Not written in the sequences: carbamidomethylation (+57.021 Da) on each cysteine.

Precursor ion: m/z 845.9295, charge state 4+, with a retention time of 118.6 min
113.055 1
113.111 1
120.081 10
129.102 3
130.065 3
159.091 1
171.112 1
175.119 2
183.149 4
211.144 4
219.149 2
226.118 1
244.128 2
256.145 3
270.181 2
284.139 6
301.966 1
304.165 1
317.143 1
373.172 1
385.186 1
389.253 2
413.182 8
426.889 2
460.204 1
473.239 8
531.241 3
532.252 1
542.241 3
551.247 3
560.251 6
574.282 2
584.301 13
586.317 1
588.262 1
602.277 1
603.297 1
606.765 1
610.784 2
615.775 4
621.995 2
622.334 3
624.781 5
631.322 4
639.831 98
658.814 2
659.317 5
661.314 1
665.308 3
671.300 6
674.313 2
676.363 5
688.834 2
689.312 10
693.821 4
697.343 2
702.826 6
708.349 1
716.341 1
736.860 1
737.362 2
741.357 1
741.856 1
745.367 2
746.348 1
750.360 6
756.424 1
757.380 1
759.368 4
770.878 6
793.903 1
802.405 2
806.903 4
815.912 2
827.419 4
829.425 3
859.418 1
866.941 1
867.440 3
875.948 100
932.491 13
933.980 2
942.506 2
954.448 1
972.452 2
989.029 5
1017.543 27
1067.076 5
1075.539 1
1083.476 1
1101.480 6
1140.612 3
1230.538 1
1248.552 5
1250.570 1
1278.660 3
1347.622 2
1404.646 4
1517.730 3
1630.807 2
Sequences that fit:
  DKESAGTPWEFVGLLPLFDPPRHDSAETIR (confidence 99%)
Theoretical neutral mass: 3379.6837 Da
Bond coverage: 20 of 29
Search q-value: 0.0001
Neutral mass: 3379.689 Da
Annotated peaks: 120.08 is Imm-F | 159.09 is Imm-W | 171.11 is int GL | 175.12 is y_1 | 183.15 is int LP-CO | 211.14 is int LP | 226.12 is b_2-H2O | 244.13 is b_2 | 256.15 is int PW-CO | 270.18 is int VGL | 284.14 is int PW | 304.17 is int FVG | 317.14 is int SAGT | 373.17 is b_3 | 385.19 is int TPW | 389.25 is y_3 | 413.18 is int PWE | 426.89 is y_11^3+ | 460.20 is b_4 | 473.24 is int PLFD | 531.24 is b_5 | 542.24 is b_10-H2O^2+ | 551.25 is b_10^2+ | 560.25 is int PWEF | 584.30 is y_15^3+ | 588.26 is b_6 | 603.30 is int PPRHD | 615.78 is b_11-H2O^2+ | 622.00 is y_16^3+ | 622.33 is y_16^3+ isotope | 624.78 is b_11^2+ | 631.32 is y_11-NH3^2+ | 639.83 is y_11^2+ | 659.32 is int PWEFV | 661.31 is a_7 | 665.31 is b_12-H2O^2+ | 671.30 is b_7-H2O | 674.31 is b_12^2+ | 676.36 is y_6 | 688.83 is y_12-NH3^2+ | 689.31 is b_7 | 693.82 is b_13-H2O^2+ | 697.34 is y_12^2+ | 702.83 is b_13^2+ | 716.34 is int PWEFVG | 750.36 is b_14-H2O^2+ | 759.37 is b_14^2+ | 770.88 is y_13^2+ | 806.90 is b_15-H2O^2+ | 815.91 is b_15^2+ | 827.42 is y_14^2+ | 866.94 is y_15-H2O^2+ | 867.44 is y_15-NH3^2+ | 875.95 is y_15^2+ | 932.49 is y_16^2+ | 972.45 is b_9 | 989.03 is y_17^2+ | 1017.54 is y_18^2+ | 1067.08 is y_19^2+ | 1083.48 is b_10-H2O | 1101.48 is b_10 | 1140.61 is y_20^2+ | 1230.54 is b_11-H2O | 1248.55 is b_11 | 1278.66 is y_11 | 1347.62 is b_12 | 1404.65 is b_13 | 1517.73 is b_14 | 1630.81 is b_15

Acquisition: The biological material was derived from Arabidopsis thaliana. Sample conditions: strain: Columbia-0; genotype: wild type. Digested with trypsin. Run on Q Exactive HF, fragmented with HCD.